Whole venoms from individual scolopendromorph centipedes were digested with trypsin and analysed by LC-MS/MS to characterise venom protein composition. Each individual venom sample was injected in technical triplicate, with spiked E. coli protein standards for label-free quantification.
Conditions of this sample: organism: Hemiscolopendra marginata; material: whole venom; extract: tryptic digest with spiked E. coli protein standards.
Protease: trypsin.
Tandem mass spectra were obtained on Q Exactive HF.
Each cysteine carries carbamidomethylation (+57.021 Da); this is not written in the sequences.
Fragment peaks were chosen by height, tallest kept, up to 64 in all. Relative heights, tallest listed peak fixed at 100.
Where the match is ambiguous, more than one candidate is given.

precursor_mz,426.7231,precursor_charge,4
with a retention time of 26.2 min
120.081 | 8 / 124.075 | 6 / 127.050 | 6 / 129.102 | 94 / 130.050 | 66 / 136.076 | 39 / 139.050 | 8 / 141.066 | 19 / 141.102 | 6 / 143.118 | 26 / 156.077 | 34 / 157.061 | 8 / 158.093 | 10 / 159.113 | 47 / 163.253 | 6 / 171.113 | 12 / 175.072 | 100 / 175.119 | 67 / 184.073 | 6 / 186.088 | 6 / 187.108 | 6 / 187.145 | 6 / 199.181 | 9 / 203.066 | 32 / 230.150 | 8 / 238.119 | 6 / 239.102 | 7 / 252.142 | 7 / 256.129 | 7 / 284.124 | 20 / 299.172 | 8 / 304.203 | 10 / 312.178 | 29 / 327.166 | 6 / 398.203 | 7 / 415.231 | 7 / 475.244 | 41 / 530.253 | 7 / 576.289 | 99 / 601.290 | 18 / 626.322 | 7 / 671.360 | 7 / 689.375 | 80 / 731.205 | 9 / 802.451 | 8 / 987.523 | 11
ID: DSVADTKNAILTYHR
Reliability: 0.99
Mods: none; Molecular formula: C73H118N22O25; Share of listed intensity explained: 63%; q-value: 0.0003; Order taken from the database: D1-S2, V3-A9
Explained peaks: {"y1": 175.119, "y2": 312.178, "y3": 475.244, "y4": 576.289, "y5": 689.375, "y6": 802.451, "b2": 203.066, "y1-NH3": 158.093, "y5-H2O": 671.360, "b3-H2O": 284.124, "a2": 175.072, "int(VA-CO)": 143.118, "int(SV-CO)": 159.113, "int(VA)": 171.113, "int(NA)": 186.088, "int(SV)": 187.108, "int(TK)": 230.150, "int(NAI)": 299.172, "int(TKNA)": 415.231, "immonium Y": 136.076}